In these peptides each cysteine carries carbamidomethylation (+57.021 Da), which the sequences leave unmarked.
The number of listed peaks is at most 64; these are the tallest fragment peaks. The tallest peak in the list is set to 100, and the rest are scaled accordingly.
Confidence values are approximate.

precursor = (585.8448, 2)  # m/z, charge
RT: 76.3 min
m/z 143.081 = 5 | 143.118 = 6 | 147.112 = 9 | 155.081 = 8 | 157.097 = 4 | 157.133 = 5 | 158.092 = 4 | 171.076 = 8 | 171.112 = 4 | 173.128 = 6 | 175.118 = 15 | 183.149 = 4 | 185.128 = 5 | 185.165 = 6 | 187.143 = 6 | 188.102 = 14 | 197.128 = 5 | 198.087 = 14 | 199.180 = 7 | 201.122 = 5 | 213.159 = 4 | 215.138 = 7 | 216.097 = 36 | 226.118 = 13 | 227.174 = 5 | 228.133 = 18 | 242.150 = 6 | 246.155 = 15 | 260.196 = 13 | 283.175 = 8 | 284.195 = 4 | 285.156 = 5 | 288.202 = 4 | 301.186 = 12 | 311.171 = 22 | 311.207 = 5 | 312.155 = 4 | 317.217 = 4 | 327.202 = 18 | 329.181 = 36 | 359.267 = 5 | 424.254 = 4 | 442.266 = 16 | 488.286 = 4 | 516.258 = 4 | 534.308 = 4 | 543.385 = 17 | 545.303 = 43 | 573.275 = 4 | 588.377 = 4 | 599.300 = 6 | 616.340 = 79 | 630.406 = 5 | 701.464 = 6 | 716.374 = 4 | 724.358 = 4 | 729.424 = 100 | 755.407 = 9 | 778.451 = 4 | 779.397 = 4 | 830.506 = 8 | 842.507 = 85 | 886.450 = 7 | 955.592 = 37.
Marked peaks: 729.424 [y7], 842.507 [y8], 616.340 [y6], 545.303 [y5], 955.592 [y9], 216.097 [b2], 329.181 [b3], 311.171 [b3-H2O], 442.266 [b4], 175.118 [y1], 246.155 [y2], 198.087 [b2-H2O], 188.102 [a2], 301.186 [a3], 199.180 [int LL-CO], 215.138 [int TL], 242.150 [int IAG], 187.143 [int TL-CO], 143.118 [int GL-CO], 227.174 [int LL], 157.133 [int IA-CO], 197.128 [int TL-H2O], 185.128 [int IA], 488.286 [y4], 424.254 [b4-H2O], 171.112 [int GL], 312.155 [b3-NH3], 158.092 [y1-NH3]
Suggested sequence: NTLLIAGLQ(+0.98)AR (prob. 0.99)
Molecular formula: C51H91N15O16
Precursor mass error: -1.5 ppm
Explained intensity: 71%
From protein: Dolichyl-diphosphooligosaccharide--protein glycosyltransferase 48 kDa subunit (DDOST, P39656)
Protein's organism: Homo sapiens

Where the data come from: The sample is from Homo sapiens. The sample: strain: NB4; material: cells; medium: RPMI-1640; method: label-free nanoLC-MS/MS, Q Exactive, Top10 HCD. Cleaved with trypsin. MS/MS fragmentation: HCD.